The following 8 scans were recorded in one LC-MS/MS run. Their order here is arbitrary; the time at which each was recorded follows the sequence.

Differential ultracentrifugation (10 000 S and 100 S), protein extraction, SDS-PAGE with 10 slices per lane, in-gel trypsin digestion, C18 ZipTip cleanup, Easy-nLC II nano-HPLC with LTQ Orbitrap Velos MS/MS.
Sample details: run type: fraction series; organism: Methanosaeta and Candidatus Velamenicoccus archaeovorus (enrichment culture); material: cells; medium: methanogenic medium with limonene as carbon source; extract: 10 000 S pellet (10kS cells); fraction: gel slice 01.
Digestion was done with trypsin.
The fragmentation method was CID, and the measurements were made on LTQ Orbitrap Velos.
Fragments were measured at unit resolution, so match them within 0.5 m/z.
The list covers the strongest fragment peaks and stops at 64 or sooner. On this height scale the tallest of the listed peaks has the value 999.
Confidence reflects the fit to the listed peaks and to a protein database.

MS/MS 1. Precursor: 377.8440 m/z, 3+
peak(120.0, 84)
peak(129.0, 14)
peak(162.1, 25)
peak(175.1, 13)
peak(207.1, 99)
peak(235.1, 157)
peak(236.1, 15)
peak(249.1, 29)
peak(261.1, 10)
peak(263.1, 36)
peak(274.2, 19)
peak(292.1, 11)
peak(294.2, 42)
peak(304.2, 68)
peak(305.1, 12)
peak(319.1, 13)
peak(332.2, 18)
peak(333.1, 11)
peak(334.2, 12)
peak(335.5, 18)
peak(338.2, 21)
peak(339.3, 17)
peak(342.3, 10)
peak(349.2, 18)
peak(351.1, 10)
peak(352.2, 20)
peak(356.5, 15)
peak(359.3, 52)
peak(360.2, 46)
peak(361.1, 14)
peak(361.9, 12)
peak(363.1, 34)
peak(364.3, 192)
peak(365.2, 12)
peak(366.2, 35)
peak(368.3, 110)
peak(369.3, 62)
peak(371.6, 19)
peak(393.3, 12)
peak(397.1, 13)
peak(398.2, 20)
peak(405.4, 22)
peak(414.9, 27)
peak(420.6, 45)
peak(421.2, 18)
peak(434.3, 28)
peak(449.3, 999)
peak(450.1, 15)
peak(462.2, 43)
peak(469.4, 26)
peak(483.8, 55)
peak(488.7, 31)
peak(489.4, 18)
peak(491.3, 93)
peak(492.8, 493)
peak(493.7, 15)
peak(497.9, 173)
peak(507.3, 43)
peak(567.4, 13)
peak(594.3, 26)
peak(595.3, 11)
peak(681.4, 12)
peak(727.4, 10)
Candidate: FSGIGGGHDER
Reliability: firm, 99%
Fragment ions:
peak(120.0, 84) "imm(F)"
peak(129.0, 14) "none"
peak(162.1, 25) "none"
peak(175.1, 13) "none"
peak(207.1, 99) "a2"
peak(235.1, 157) "b2"
peak(236.1, 15) "none"
peak(249.1, 29) "none"
peak(261.1, 10) "none"
peak(263.1, 36) "none"
peak(274.2, 19) "none"
peak(292.1, 11) "none"
peak(294.2, 42) "none"
peak(304.2, 68) "y2"
peak(305.1, 12) "none"
peak(319.1, 13) "none"
peak(332.2, 18) "none"
peak(333.1, 11) "none"
peak(334.2, 12) "none"
peak(335.5, 18) "none"
peak(338.2, 21) "none"
peak(339.3, 17) "none"
peak(342.3, 10) "none"
peak(349.2, 18) "none"
peak(351.1, 10) "none"
peak(352.2, 20) "none"
peak(356.5, 15) "none"
peak(359.3, 52) "none"
peak(360.2, 46) "none"
peak(361.1, 14) "none"
peak(361.9, 12) "none"
peak(363.1, 34) "none"
peak(364.3, 192) "y7++"
peak(365.2, 12) "none"
peak(366.2, 35) "none"
peak(368.3, 110) "none"
peak(369.3, 62) "none"
peak(371.6, 19) "none"
peak(393.3, 12) "none"
peak(397.1, 13) "none"
peak(398.2, 20) "none"
peak(405.4, 22) "b4"
peak(414.9, 27) "b9++"
peak(420.6, 45) "none"
peak(421.2, 18) "none"
peak(434.3, 28) "none"
peak(449.3, 999) "y9++"
peak(450.1, 15) "none"
peak(462.2, 43) "b5"
peak(469.4, 26) "none"
peak(483.8, 55) "none"
peak(488.7, 31) "none"
peak(489.4, 18) "none"
peak(491.3, 93) "none"
peak(492.8, 493) "y10++"
peak(493.7, 15) "none"
peak(497.9, 173) "none"
peak(507.3, 43) "none"
peak(567.4, 13) "none"
peak(594.3, 26) "none"
peak(595.3, 11) "none"
peak(681.4, 12) "none"
peak(727.4, 10) "none"
Elution time: 17.4 minutes

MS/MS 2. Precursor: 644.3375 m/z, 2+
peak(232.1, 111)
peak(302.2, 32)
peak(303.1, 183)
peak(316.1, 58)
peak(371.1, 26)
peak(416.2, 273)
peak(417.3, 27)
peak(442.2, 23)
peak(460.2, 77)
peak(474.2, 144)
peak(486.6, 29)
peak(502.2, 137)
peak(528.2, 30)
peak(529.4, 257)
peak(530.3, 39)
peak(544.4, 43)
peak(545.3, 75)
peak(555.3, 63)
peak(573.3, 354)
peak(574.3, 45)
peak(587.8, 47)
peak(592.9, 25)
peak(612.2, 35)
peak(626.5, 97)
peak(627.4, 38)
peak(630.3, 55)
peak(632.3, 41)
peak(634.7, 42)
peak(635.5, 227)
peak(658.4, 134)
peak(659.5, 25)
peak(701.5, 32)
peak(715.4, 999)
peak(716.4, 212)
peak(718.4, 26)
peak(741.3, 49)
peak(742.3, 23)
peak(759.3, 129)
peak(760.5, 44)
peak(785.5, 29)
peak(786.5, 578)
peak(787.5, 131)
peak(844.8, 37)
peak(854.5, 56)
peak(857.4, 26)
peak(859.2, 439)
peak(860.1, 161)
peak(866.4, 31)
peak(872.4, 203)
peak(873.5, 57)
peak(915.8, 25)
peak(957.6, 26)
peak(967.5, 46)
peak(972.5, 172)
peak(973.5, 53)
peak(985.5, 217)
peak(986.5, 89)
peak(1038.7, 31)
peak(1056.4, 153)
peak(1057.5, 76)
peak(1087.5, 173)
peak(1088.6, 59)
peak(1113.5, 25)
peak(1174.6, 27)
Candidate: LSDWAGEILAGR
Reliability: firm, 99%
Fragment ions:
peak(232.1, 111) "y2"
peak(302.2, 32) "none"
peak(303.1, 183) "y3"
peak(316.1, 58) "b3"
peak(371.1, 26) "none"
peak(416.2, 273) "y4"
peak(417.3, 27) "y4 13C"
peak(442.2, 23) "none"
peak(460.2, 77) "none"
peak(474.2, 144) "a4"
peak(486.6, 29) "none"
peak(502.2, 137) "b4"
peak(528.2, 30) "none"
peak(529.4, 257) "y5"
peak(530.3, 39) "y5 13C"
peak(544.4, 43) "y10++"
peak(545.3, 75) "a5"
peak(555.3, 63) "b5-H2O"
peak(573.3, 354) "b5"
peak(574.3, 45) "b5 13C"
peak(587.8, 47) "y11++"
peak(592.9, 25) "none"
peak(612.2, 35) "b6-H2O"
peak(626.5, 97) "none"
peak(627.4, 38) "none"
peak(630.3, 55) "b6"
peak(632.3, 41) "none"
peak(634.7, 42) "none"
peak(635.5, 227) "p-H2O++"
peak(658.4, 134) "y6"
peak(659.5, 25) "y6 13C"
peak(701.5, 32) "none"
peak(715.4, 999) "y7"
peak(716.4, 212) "y7 13C"
peak(718.4, 26) "none"
peak(741.3, 49) "b7-H2O"
peak(742.3, 23) "b7-H2O 13C"
peak(759.3, 129) "b7"
peak(760.5, 44) "b7 13C"
peak(785.5, 29) "none"
peak(786.5, 578) "y8"
peak(787.5, 131) "y8 13C"
peak(844.8, 37) "none"
peak(854.5, 56) "b8-H2O"
peak(857.4, 26) "none"
peak(859.2, 439) "none"
peak(860.1, 161) "none"
peak(866.4, 31) "none"
peak(872.4, 203) "b8"
peak(873.5, 57) "b8 13C"
peak(915.8, 25) "none"
peak(957.6, 26) "none"
peak(967.5, 46) "b9-H2O"
peak(972.5, 172) "y9"
peak(973.5, 53) "y9 13C"
peak(985.5, 217) "b9"
peak(986.5, 89) "b9 13C"
peak(1038.7, 31) "none"
peak(1056.4, 153) "b10"
peak(1057.5, 76) "b10 13C"
peak(1087.5, 173) "y10"
peak(1088.6, 59) "y10 13C"
peak(1113.5, 25) "b11"
peak(1174.6, 27) "y11"
Elution time: 60.9 minutes

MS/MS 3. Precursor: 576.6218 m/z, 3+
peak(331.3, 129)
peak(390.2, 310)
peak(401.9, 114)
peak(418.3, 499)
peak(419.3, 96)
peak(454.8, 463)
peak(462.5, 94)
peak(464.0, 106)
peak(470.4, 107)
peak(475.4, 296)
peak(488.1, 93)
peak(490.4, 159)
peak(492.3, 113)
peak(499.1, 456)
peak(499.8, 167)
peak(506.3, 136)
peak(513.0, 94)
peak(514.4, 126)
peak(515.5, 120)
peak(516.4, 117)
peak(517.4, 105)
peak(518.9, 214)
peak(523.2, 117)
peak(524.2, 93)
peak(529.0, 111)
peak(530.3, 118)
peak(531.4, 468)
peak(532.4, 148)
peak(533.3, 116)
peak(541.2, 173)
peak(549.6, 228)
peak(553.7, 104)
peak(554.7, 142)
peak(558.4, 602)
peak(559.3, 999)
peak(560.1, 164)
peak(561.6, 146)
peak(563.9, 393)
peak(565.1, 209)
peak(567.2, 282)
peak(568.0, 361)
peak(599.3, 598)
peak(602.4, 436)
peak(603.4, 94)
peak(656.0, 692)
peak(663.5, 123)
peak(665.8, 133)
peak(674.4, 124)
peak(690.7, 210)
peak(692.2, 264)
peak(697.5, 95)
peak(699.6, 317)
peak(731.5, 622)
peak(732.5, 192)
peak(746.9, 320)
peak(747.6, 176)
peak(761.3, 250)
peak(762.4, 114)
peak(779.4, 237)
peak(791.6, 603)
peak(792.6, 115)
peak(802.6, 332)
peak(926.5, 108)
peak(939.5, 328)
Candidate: M[Oxidation]SQESLSFAEALSLAK
Reliability: firm, 99%
Fragment ions:
peak(331.3, 129) "y3"
peak(390.2, 310) "none"
peak(401.9, 114) "y8++"
peak(418.3, 499) "y4"
peak(419.3, 96) "y4 13C"
peak(454.8, 463) "b8-H2O++"
peak(462.5, 94) "none"
peak(464.0, 106) "b8++"
peak(470.4, 107) "none"
peak(475.4, 296) "y9++"
peak(488.1, 93) "none"
peak(490.4, 159) "none"
peak(492.3, 113) "b4"
peak(499.1, 456) "b9++"
peak(499.8, 167) "none"
peak(506.3, 136) "none"
peak(513.0, 94) "none"
peak(514.4, 126) "y5-NH3"
peak(515.5, 120) "none"
peak(516.4, 117) "none"
peak(517.4, 105) "none"
peak(518.9, 214) "y10++"
peak(523.2, 117) "none"
peak(524.2, 93) "none"
peak(529.0, 111) "none"
peak(530.3, 118) "none"
peak(531.4, 468) "y5"
peak(532.4, 148) "y5 13C"
peak(533.3, 116) "none"
peak(541.2, 173) "none"
peak(549.6, 228) "none"
peak(553.7, 104) "none"
peak(554.7, 142) "none"
peak(558.4, 602) "none"
peak(559.3, 999) "none"
peak(560.1, 164) "none"
peak(561.6, 146) "none"
peak(563.9, 393) "b10++"
peak(565.1, 209) "none"
peak(567.2, 282) "none"
peak(568.0, 361) "none"
peak(599.3, 598) "b11++"
peak(602.4, 436) "y6"
peak(603.4, 94) "y6 13C"
peak(656.0, 692) "b12++"
peak(663.5, 123) "none"
peak(665.8, 133) "none"
peak(674.4, 124) "none"
peak(690.7, 210) "none"
peak(692.2, 264) "none"
peak(697.5, 95) "none"
peak(699.6, 317) "b13++"
peak(731.5, 622) "y7"
peak(732.5, 192) "y7 13C"
peak(746.9, 320) "none"
peak(747.6, 176) "y14++"
peak(761.3, 250) "b7-H2O"
peak(762.4, 114) "b7-H2O 13C"
peak(779.4, 237) "b7"
peak(791.6, 603) "b15++"
peak(792.6, 115) "none"
peak(802.6, 332) "y8"
peak(926.5, 108) "b8"
peak(939.5, 328) "none"
Elution time: 63.9 minutes

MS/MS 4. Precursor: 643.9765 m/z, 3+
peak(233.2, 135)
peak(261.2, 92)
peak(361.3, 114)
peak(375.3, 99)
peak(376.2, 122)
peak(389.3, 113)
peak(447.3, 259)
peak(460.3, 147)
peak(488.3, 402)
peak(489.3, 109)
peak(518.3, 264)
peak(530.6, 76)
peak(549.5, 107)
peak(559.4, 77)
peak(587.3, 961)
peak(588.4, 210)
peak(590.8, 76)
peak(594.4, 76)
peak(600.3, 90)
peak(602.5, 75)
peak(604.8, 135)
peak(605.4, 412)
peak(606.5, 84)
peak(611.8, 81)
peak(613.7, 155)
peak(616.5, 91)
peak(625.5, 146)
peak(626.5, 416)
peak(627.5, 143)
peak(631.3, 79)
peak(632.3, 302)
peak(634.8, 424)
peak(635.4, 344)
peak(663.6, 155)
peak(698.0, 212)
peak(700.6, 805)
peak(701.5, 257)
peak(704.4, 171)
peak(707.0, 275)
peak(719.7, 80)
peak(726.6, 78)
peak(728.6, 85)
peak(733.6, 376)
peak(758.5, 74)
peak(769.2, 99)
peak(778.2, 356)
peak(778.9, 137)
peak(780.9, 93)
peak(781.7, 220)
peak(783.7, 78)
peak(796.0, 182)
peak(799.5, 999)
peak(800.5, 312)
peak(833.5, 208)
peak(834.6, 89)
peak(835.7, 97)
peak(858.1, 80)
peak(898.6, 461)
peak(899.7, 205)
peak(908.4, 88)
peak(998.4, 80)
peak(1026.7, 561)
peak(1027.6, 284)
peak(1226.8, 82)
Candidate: GGSYNTFGTLVEVSAANDK
Reliability: firm, 99%
Fragment ions:
peak(233.2, 135) "none"
peak(261.2, 92) "none"
peak(361.3, 114) "none"
peak(375.3, 99) "none"
peak(376.2, 122) "y3"
peak(389.3, 113) "none"
peak(447.3, 259) "y4"
peak(460.3, 147) "none"
peak(488.3, 402) "none"
peak(489.3, 109) "none"
peak(518.3, 264) "y5"
peak(530.6, 76) "none"
peak(549.5, 107) "b11++"
peak(559.4, 77) "none"
peak(587.3, 961) "none"
peak(588.4, 210) "none"
peak(590.8, 76) "none"
peak(594.4, 76) "none"
peak(600.3, 90) "none"
peak(602.5, 75) "y12++"
peak(604.8, 135) "none"
peak(605.4, 412) "y6"
peak(606.5, 84) "y6 13C"
peak(611.8, 81) "none"
peak(613.7, 155) "b12++"
peak(616.5, 91) "none"
peak(625.5, 146) "none"
peak(626.5, 416) "none"
peak(627.5, 143) "none"
peak(631.3, 79) "none"
peak(632.3, 302) "none"
peak(634.8, 424) "none"
peak(635.4, 344) "none"
peak(663.6, 155) "b13++"
peak(698.0, 212) "b14-H2O++"
peak(700.6, 805) "none"
peak(701.5, 257) "none"
peak(704.4, 171) "y7"
peak(707.0, 275) "b14++"
peak(719.7, 80) "none"
peak(726.6, 78) "y14++"
peak(728.6, 85) "none"
peak(733.6, 376) "b15-H2O++"
peak(758.5, 74) "none"
peak(769.2, 99) "b16-H2O++"
peak(778.2, 356) "b16++"
peak(778.9, 137) "none"
peak(780.9, 93) "none"
peak(781.7, 220) "none"
peak(783.7, 78) "y15++"
peak(796.0, 182) "none"
peak(799.5, 999) "none"
peak(800.5, 312) "none"
peak(833.5, 208) "y8"
peak(834.6, 89) "y8 13C"
peak(835.7, 97) "none"
peak(858.1, 80) "none"
peak(898.6, 461) "none"
peak(899.7, 205) "none"
peak(908.4, 88) "y17++"
peak(998.4, 80) "b10"
peak(1026.7, 561) "none"
peak(1027.6, 284) "none"
peak(1226.8, 82) "b12"
Elution time: 54.5 minutes

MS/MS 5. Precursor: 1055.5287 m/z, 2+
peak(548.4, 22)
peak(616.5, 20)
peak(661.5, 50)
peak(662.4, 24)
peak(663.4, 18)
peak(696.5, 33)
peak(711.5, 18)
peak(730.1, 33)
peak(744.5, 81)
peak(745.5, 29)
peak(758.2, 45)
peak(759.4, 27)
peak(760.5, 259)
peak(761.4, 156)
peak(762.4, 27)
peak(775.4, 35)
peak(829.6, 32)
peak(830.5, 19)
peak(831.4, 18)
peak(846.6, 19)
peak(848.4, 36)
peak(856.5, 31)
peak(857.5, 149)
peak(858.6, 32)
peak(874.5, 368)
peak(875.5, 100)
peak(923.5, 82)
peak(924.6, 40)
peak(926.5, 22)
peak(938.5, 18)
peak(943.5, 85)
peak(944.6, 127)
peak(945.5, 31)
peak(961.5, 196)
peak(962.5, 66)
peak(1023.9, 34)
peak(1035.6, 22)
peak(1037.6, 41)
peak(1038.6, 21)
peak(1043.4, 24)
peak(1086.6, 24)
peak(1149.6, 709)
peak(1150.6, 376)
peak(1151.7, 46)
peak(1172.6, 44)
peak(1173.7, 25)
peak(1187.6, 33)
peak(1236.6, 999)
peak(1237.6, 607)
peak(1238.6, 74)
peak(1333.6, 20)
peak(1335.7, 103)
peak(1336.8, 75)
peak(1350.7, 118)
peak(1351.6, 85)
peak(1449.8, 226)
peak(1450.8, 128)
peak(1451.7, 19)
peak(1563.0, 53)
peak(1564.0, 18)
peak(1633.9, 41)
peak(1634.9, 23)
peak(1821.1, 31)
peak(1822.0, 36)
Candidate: YALEAINVSPEYPM[Oxidation]LIDR
Reliability: firm, 99%
Fragment ions:
peak(548.4, 22) "b5"
peak(616.5, 20) "none"
peak(661.5, 50) "b6"
peak(662.4, 24) "b6 13C"
peak(663.4, 18) "y5"
peak(696.5, 33) "none"
peak(711.5, 18) "none"
peak(730.1, 33) "none"
peak(744.5, 81) "none"
peak(745.5, 29) "none"
peak(758.2, 45) "none"
peak(759.4, 27) "none"
peak(760.5, 259) "y6"
peak(761.4, 156) "y6 13C"
peak(762.4, 27) "none"
peak(775.4, 35) "b7"
peak(829.6, 32) "none"
peak(830.5, 19) "none"
peak(831.4, 18) "none"
peak(846.6, 19) "none"
peak(848.4, 36) "none"
peak(856.5, 31) "b8-H2O"
peak(857.5, 149) "b8-NH3"
peak(858.6, 32) "b8-NH3 13C"
peak(874.5, 368) "b8"
peak(875.5, 100) "b8 13C"
peak(923.5, 82) "y7"
peak(924.6, 40) "y7 13C"
peak(926.5, 22) "none"
peak(938.5, 18) "none"
peak(943.5, 85) "b9-H2O"
peak(944.6, 127) "b9-NH3"
peak(945.5, 31) "b9-NH3 13C"
peak(961.5, 196) "b9"
peak(962.5, 66) "b9 13C"
peak(1023.9, 34) "none"
peak(1035.6, 22) "y8-NH3"
peak(1037.6, 41) "none"
peak(1038.6, 21) "none"
peak(1043.4, 24) "none"
peak(1086.6, 24) "none"
peak(1149.6, 709) "y9"
peak(1150.6, 376) "y9 13C"
peak(1151.7, 46) "none"
peak(1172.6, 44) "none"
peak(1173.7, 25) "none"
peak(1187.6, 33) "b11"
peak(1236.6, 999) "y10"
peak(1237.6, 607) "y10 13C"
peak(1238.6, 74) "none"
peak(1333.6, 20) "none"
peak(1335.7, 103) "y11"
peak(1336.8, 75) "y11 13C"
peak(1350.7, 118) "b12"
peak(1351.6, 85) "b12 13C"
peak(1449.8, 226) "y12"
peak(1450.8, 128) "y12 13C"
peak(1451.7, 19) "none"
peak(1563.0, 53) "y13"
peak(1564.0, 18) "y13 13C"
peak(1633.9, 41) "y14"
peak(1634.9, 23) "y14 13C"
peak(1821.1, 31) "b16"
peak(1822.0, 36) "b16 13C"
Elution time: 64.2 minutes

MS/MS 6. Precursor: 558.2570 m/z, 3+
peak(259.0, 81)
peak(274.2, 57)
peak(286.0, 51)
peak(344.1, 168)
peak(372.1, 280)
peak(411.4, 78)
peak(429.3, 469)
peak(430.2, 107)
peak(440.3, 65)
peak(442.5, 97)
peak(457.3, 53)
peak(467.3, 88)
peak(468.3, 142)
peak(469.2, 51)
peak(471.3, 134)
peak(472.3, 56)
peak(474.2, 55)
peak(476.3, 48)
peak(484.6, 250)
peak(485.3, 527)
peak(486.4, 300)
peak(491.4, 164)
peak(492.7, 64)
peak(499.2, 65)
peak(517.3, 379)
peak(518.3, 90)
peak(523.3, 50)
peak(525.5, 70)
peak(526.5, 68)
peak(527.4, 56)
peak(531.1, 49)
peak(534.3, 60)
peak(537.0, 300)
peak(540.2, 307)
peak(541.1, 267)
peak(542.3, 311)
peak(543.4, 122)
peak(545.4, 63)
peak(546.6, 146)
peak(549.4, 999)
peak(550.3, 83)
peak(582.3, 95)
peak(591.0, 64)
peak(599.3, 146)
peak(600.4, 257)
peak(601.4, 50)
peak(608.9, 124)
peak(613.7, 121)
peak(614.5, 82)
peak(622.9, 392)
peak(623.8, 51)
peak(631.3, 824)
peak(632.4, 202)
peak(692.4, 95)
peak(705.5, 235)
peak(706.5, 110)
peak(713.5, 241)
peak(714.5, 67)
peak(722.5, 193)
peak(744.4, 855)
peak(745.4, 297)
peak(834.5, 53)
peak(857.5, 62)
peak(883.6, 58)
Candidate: TKDEAM[Oxidation]M[Oxidation]EYLPANK
Reliability: firm, 99%
Fragment ions:
peak(259.0, 81) "none"
peak(274.2, 57) "none"
peak(286.0, 51) "none"
peak(344.1, 168) "none"
peak(372.1, 280) "none"
peak(411.4, 78) "none"
peak(429.3, 469) "y4"
peak(430.2, 107) "y4 13C"
peak(440.3, 65) "none"
peak(442.5, 97) "none"
peak(457.3, 53) "b4-NH3"
peak(467.3, 88) "none"
peak(468.3, 142) "none"
peak(469.2, 51) "none"
peak(471.3, 134) "none"
peak(472.3, 56) "none"
peak(474.2, 55) "b4"
peak(476.3, 48) "none"
peak(484.6, 250) "b8++"
peak(485.3, 527) "none"
peak(486.4, 300) "none"
peak(491.4, 164) "y8++"
peak(492.7, 64) "none"
peak(499.2, 65) "none"
peak(517.3, 379) "none"
peak(518.3, 90) "none"
peak(523.3, 50) "none"
peak(525.5, 70) "none"
peak(526.5, 68) "none"
peak(527.4, 56) "none"
peak(531.1, 49) "none"
peak(534.3, 60) "none"
peak(537.0, 300) "none"
peak(540.2, 307) "none"
peak(541.1, 267) "none"
peak(542.3, 311) "y5"
peak(543.4, 122) "y5 13C"
peak(545.4, 63) "b5"
peak(546.6, 146) "none"
peak(549.4, 999) "none"
peak(550.3, 83) "none"
peak(582.3, 95) "none"
peak(591.0, 64) "none"
peak(599.3, 146) "none"
peak(600.4, 257) "y10++"
peak(601.4, 50) "none"
peak(608.9, 124) "none"
peak(613.7, 121) "none"
peak(614.5, 82) "none"
peak(622.9, 392) "b10++"
peak(623.8, 51) "none"
peak(631.3, 824) "none"
peak(632.4, 202) "none"
peak(692.4, 95) "b6"
peak(705.5, 235) "y6"
peak(706.5, 110) "y6 13C"
peak(713.5, 241) "y12-H2O++"
peak(714.5, 67) "none"
peak(722.5, 193) "y12++"
peak(744.4, 855) "none"
peak(745.4, 297) "none"
peak(834.5, 53) "y7"
peak(857.5, 62) "none"
peak(883.6, 58) "none"
Elution time: 22.5 minutes

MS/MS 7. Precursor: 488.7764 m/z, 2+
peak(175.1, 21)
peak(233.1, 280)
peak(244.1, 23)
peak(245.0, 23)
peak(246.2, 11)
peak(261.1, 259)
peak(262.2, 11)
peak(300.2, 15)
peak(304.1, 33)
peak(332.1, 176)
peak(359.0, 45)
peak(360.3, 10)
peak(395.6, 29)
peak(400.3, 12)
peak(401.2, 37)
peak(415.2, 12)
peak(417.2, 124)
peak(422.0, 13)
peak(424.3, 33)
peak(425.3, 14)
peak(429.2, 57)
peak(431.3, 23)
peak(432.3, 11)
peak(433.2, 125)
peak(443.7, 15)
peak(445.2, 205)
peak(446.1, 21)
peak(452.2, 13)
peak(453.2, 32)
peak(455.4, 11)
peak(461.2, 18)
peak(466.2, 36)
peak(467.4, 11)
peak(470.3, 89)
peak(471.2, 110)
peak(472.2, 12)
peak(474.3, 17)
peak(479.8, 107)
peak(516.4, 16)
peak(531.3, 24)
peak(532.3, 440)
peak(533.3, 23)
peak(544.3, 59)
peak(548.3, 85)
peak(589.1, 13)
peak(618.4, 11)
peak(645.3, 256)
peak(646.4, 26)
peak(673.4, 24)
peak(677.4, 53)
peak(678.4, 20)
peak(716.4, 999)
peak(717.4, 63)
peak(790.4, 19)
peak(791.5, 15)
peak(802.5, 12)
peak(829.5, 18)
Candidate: FLAIVEER
Reliability: firm, 99%
Fragment ions:
peak(175.1, 21) "y1"
peak(233.1, 280) "a2"
peak(244.1, 23) "b2-NH3"
peak(245.0, 23) "none"
peak(246.2, 11) "none"
peak(261.1, 259) "b2"
peak(262.2, 11) "none"
peak(300.2, 15) "none"
peak(304.1, 33) "none"
peak(332.1, 176) "b3"
peak(359.0, 45) "none"
peak(360.3, 10) "none"
peak(395.6, 29) "none"
peak(400.3, 12) "none"
peak(401.2, 37) "none"
peak(415.2, 12) "none"
peak(417.2, 124) "a4"
peak(422.0, 13) "none"
peak(424.3, 33) "none"
peak(425.3, 14) "none"
peak(429.2, 57) "none"
peak(431.3, 23) "none"
peak(432.3, 11) "none"
peak(433.2, 125) "y3"
peak(443.7, 15) "none"
peak(445.2, 205) "b4"
peak(446.1, 21) "b4 13C"
peak(452.2, 13) "none"
peak(453.2, 32) "none"
peak(455.4, 11) "none"
peak(461.2, 18) "none"
peak(466.2, 36) "none"
peak(467.4, 11) "none"
peak(470.3, 89) "none"
peak(471.2, 110) "none"
peak(472.2, 12) "none"
peak(474.3, 17) "none"
peak(479.8, 107) "p-H2O++"
peak(516.4, 16) "none"
peak(531.3, 24) "none"
peak(532.3, 440) "y4"
peak(533.3, 23) "y4 13C"
peak(544.3, 59) "b5"
peak(548.3, 85) "none"
peak(589.1, 13) "none"
peak(618.4, 11) "none"
peak(645.3, 256) "y5"
peak(646.4, 26) "y5 13C"
peak(673.4, 24) "b6"
peak(677.4, 53) "none"
peak(678.4, 20) "none"
peak(716.4, 999) "y6"
peak(717.4, 63) "y6 13C"
peak(790.4, 19) "none"
peak(791.5, 15) "none"
peak(802.5, 12) "none"
peak(829.5, 18) "none"
Elution time: 43.4 minutes

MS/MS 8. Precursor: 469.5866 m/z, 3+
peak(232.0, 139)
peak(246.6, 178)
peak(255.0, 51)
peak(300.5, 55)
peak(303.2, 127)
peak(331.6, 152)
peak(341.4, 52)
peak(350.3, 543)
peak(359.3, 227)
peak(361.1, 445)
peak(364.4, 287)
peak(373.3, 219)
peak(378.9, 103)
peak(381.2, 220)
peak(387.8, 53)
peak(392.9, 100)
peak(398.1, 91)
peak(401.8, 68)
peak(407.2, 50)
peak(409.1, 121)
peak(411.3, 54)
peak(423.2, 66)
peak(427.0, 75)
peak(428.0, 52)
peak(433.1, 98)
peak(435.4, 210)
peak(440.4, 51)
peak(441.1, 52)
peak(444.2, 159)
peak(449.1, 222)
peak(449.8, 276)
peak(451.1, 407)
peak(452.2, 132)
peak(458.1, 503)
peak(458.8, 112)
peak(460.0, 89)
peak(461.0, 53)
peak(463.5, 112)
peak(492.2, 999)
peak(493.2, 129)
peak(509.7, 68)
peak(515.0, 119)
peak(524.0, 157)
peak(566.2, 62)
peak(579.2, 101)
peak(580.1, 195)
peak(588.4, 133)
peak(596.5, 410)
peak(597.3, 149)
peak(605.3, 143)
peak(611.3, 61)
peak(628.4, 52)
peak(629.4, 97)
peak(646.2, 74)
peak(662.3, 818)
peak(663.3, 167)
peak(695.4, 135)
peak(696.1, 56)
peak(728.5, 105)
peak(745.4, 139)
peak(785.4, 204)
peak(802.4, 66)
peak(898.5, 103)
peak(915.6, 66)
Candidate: QFKEIVGLMEGR
Reliability: firm, 99%
Fragment ions:
peak(232.0, 139) "y2"
peak(246.6, 178) "y4++"
peak(255.0, 51) "none"
peak(300.5, 55) "none"
peak(303.2, 127) "y5++"
peak(331.6, 152) "y6++"
peak(341.4, 52) "none"
peak(350.3, 543) "none"
peak(359.3, 227) "none"
peak(361.1, 445) "y3"
peak(364.4, 287) "b6-H2O++"
peak(373.3, 219) "b6++"
peak(378.9, 103) "none"
peak(381.2, 220) "y7++"
peak(387.8, 53) "none"
peak(392.9, 100) "none"
peak(398.1, 91) "none"
peak(401.8, 68) "b7++"
peak(407.2, 50) "none"
peak(409.1, 121) "none"
peak(411.3, 54) "none"
peak(423.2, 66) "none"
peak(427.0, 75) "none"
peak(428.0, 52) "none"
peak(433.1, 98) "none"
peak(435.4, 210) "none"
peak(440.4, 51) "none"
peak(441.1, 52) "none"
peak(444.2, 159) "none"
peak(449.1, 222) "none"
peak(449.8, 276) "none"
peak(451.1, 407) "none"
peak(452.2, 132) "none"
peak(458.1, 503) "b8++"
peak(458.8, 112) "none"
peak(460.0, 89) "none"
peak(461.0, 53) "none"
peak(463.5, 112) "p-H2O+++"
peak(492.2, 999) "y4"
peak(493.2, 129) "y4 13C"
peak(509.7, 68) "none"
peak(515.0, 119) "b9-H2O++"
peak(524.0, 157) "b9++"
peak(566.2, 62) "none"
peak(579.2, 101) "b10-H2O++"
peak(580.1, 195) "none"
peak(588.4, 133) "b10++"
peak(596.5, 410) "none"
peak(597.3, 149) "none"
peak(605.3, 143) "y5"
peak(611.3, 61) "none"
peak(628.4, 52) "b5-H2O"
peak(629.4, 97) "b5-NH3"
peak(646.2, 74) "b5"
peak(662.3, 818) "y6"
peak(663.3, 167) "y6 13C"
peak(695.4, 135) "none"
peak(696.1, 56) "none"
peak(728.5, 105) "none"
peak(745.4, 139) "b6"
peak(785.4, 204) "none"
peak(802.4, 66) "b7"
peak(898.5, 103) "none"
peak(915.6, 66) "b8"
Elution time: 51.4 minutes